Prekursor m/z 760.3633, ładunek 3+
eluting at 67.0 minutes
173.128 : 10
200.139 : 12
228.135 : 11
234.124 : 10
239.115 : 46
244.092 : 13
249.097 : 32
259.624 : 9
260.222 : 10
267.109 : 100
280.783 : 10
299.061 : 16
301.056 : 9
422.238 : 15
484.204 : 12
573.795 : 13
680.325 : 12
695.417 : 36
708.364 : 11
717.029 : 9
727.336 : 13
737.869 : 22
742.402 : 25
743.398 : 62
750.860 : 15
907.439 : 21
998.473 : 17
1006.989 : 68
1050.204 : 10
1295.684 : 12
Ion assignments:
y3	422.238
y5	680.325
y16++	1006.989
b2	267.109
y9-NH3++	573.795
y16-NH3++	998.473
b2-H2O	249.097
a2	239.115
internal NI-CO	200.139
internal NI	228.135
internal QD	244.092
Leading candidate: HEPFTNFQDQKNIEEFQK (confidence 0.60)
Neutral mass: 2278.068 Da

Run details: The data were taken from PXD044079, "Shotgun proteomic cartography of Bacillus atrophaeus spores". Sample: Bacillus atrophaeus ATCC 9372. Conditions of this sample: strain: ATCC 9372; material: spores; extract: SDS-PAGE single band, trypsin digest. The peptides come from proteins digested with trypsin. Run on Q Exactive HF.